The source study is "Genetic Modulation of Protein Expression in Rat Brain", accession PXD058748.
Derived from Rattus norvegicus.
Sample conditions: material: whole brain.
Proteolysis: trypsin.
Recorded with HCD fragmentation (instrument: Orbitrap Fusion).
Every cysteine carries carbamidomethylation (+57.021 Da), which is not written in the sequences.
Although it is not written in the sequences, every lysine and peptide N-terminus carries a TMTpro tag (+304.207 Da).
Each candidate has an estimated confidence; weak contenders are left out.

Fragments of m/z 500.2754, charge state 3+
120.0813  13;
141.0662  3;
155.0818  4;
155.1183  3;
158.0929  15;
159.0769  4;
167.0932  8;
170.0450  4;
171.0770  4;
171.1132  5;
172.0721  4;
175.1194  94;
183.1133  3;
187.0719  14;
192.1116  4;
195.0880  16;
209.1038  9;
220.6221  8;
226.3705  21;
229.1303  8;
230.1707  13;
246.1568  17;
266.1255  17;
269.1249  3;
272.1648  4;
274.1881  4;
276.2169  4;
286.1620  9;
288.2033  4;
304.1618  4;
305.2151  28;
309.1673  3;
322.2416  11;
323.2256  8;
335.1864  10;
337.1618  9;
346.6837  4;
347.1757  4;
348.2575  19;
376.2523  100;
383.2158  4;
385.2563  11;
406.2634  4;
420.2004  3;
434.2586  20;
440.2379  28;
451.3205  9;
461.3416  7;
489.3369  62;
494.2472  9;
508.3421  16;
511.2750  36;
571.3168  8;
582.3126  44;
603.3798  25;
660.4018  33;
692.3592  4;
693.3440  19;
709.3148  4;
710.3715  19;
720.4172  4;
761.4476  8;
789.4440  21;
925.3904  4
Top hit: ALNGEQAAGHAR
P(correct): 0.99
Modified residues: only the fixed ones | Formula: C56[13C]7H104N20[15N]2O20 | Theoretical neutral mass: 1497.7973 Da | Matched intensity: 75% | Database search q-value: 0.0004
What each peak is:
120.0813  13 <none>;
141.0662  3 <none>;
155.0818  4 <none>;
155.1183  3 <none>;
158.0929  15 <y1-NH3>;
159.0769  4 <internal GE-CO>;
167.0932  8 <internal GH-CO>;
170.0450  4 <none>;
171.0770  4 <none>;
171.1132  5 <none>;
172.0721  4 <internal NG>;
175.1194  94 <y1>;
183.1133  3 <none>;
187.0719  14 <internal GE>;
192.1116  4 <y3^2>;
195.0880  16 <internal GH>;
209.1038  9 <internal HA>;
220.6221  8 <y4^2>;
226.3705  21 <none>;
229.1303  8 <y2-NH3>;
230.1707  13 <none>;
246.1568  17 <y2>;
266.1255  17 <internal AGH>;
269.1249  3 <none>;
272.1648  4 <none>;
274.1881  4 <none>;
276.2169  4 <none>;
286.1620  9 <none>;
288.2033  4 <none>;
304.1618  4 <none>;
305.2151  28 <whole tag>;
309.1673  3 <none>;
322.2416  11 <none>;
323.2256  8 <none>;
335.1864  10 <none>;
337.1618  9 <internal AAGH>;
346.6837  4 <none>;
347.1757  4 <y7-NH3^2>;
348.2575  19 <a1>;
376.2523  100 <b1>;
383.2158  4 <y3>;
385.2563  11 <none>;
406.2634  4 <none>;
420.2004  3 <none>;
434.2586  20 <none>;
440.2379  28 <y4>;
451.3205  9 <none>;
461.3416  7 <a2>;
489.3369  62 <b2>;
494.2472  9 <y5-NH3>;
508.3421  16 <none>;
511.2750  36 <y5>;
571.3168  8 <none>;
582.3126  44 <y6>;
603.3798  25 <b3>;
660.4018  33 <b4>;
692.3592  4 <none>;
693.3440  19 <y7-NH3>;
709.3148  4 <none>;
710.3715  19 <y7>;
720.4172  4 <none>;
761.4476  8 <a5>;
789.4440  21 <b5>;
925.3904  4 <none>